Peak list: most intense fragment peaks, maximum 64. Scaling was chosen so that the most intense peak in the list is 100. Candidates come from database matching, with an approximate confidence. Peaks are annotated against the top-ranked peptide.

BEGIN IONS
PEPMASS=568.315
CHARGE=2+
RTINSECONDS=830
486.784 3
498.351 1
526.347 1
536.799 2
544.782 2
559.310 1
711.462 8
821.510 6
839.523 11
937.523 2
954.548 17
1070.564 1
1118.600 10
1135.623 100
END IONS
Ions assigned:
1135.623	precursor
954.548	b8
839.523	b7
711.462	b6
821.510	b7-H2O
937.523	b8-NH3
526.347	b4
498.351	a4
559.310	precursor-H2O(2+)
Best hit: RKQIGKQDY (99%)
Modifications: none
Elemental formula: C49H82N16O15
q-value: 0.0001
Protein: Triple QxxK/R motif-containing protein (TRIQK, Q629K1)
Protein positions: 17-25
Species: Homo sapiens
Stretches of unproven order: R1-I4, G5-K6

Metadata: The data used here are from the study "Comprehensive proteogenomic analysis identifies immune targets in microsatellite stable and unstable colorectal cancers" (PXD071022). Species sampled: Homo sapiens. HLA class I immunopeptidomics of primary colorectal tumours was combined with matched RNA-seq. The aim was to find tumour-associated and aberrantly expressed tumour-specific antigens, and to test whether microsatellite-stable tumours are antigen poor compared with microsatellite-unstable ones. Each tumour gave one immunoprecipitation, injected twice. Protease treatment was omitted before the peptides were measured. Mass spectrometer: Orbitrap Ascend.